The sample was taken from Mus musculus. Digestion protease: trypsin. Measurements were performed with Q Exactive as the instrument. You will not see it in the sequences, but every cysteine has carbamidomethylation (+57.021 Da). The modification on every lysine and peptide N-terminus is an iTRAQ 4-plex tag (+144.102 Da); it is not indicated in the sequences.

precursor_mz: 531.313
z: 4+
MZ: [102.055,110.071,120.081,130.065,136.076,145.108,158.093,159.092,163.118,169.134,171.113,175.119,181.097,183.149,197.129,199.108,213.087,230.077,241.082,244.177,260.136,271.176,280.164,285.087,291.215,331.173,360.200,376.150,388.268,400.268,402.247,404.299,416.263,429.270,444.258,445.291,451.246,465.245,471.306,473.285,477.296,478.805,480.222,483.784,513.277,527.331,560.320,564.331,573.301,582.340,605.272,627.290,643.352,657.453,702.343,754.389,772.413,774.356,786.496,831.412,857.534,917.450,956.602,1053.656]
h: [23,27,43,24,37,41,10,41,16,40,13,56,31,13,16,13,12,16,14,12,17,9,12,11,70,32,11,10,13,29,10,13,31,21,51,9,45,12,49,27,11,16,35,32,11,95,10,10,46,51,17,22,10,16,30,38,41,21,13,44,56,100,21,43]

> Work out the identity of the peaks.
  175.119 y1 +R
  657.453 y4 +IKP
  786.496 y5 +E
  857.534 y6 +A
  429.270 y6 2+
  956.602 y7 +V
  478.805 y7 2+
  1053.656 y8 +P
  527.331 y8 2+
  244.177 b1 +V
  400.268 b3 +VG
  471.306 b4 +A
  772.413 b6 +WD
  158.093 y1-NH3
  102.055 imm E
  159.092 imm W
  145.108 tag ion

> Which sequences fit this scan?
VVGAWDPTVPVAEIKPR
Assignment confidence: 99%
Other contenders: none found

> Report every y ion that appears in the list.
y1, y4, y5, y6, y7 and y8.

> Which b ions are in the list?
b1, b3, b4 and b6.

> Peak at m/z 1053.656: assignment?
Assignment for m/z 1053.656: y8, i.e. the last 8 residues (PVAEIKPR), charge 1+.

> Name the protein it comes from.
Glutathione peroxidase 7 (Gpx7, Q99LJ6), residues 154 to 170.